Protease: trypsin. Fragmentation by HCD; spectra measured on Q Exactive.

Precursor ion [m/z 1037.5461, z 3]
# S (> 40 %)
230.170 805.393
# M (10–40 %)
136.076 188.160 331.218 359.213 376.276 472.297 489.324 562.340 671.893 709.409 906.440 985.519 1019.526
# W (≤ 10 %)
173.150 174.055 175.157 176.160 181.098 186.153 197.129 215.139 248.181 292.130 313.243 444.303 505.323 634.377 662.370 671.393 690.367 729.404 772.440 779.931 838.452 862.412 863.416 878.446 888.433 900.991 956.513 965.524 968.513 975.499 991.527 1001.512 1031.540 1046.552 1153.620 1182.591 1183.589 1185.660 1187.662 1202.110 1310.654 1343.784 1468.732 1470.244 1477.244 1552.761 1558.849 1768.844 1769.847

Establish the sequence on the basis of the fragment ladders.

At charge 3+, a precursor m/z of 1037.5461 gives a neutral mass of 3109.616 Da.

y series, reading in from the C-terminus, initial value water plus a proton (19.018):
y1 376.276: +357.258 = K(+229.16)
y2 505.323: +129.047 = E
y3 562.340: +57.017 = G
y4 709.409: +147.069 = F
y5 838.452: +129.043 = E
y6 985.519: +147.067 = F
y? 1558.849: +573.330 = an open gap
Going from the last y ion to the whole peptide (MH+): 1551.77 = an open gap

Series: b; read from: N-terminus; start: a proton (1.007):
b1 359.213: +358.206 = E with the terminal +229.16
b2 472.297: +113.084 = L/I
b? 690.367: +218.070 = a gap, perhaps A + M(+15.99), or M + S
b? 805.393: +115.026 = D
b? 906.440: +101.047 = T
b? 1019.526: +113.086 = L/I
b? 1182.591: +163.065 = Y
b? 1310.654: +128.063 = Q
b? 1552.761: +242.107 = a gap, perhaps E + L/I, or N + Q
b? 1768.844: +216.083 = a gap, perhaps D + T, or E + S

Between the cleavages of b 1768.844 and y 985.519, by the precursor mass: 357.27 = K(+229.16)

Combined: (+229.16)-EL{218.070}DTLYQ{242.107}{216.083}K(+229.16)FEFGEK(+229.16). These steps give only the mass of each gap. Mass does not tell L from I, so L stands for either.

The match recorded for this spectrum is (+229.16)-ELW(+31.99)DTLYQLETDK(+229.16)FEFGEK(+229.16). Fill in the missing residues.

The gap of 218.070 is W(+31.99), calculated 218.069.
The gap of 242.107 is LE, calculated 242.127.
The gap of 216.083 is TD, calculated 216.075.
Total: 3109.610 Da calculated, 3109.616 Da from the precursor.

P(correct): 0.90
Marked peaks:
136.076  Y immonium
197.129  int(TL-H2O)
215.139  int(TL)
230.170  intact tag
292.130  int(YQ)
331.218  a1
359.213  b1
376.276  y1
444.303  a2
472.297  b2
505.323  y2
562.340  y3
634.377  int(K(+229.16)FE)
662.370  a3
671.893  y7^2+
690.367  b3
709.409  y4
729.404  y8^2+
779.931  y9^2+
805.393  b4
838.452  y5
878.446  a5
888.433  b5-H2O
900.991  y11^2+
906.440  b5
956.513  y12-NH3^2+
985.519  y6
991.527  a6
1001.512  b6-H2O
1019.526  b6
1031.540  precursor-H2O^3+
1046.552  y13^2+
1153.620  y15^2+
1182.591  b7
1183.589  b7 isotope
1310.654  b8
1552.761  b10
1558.849  y9
1768.844  b12
1769.847  b12 isotope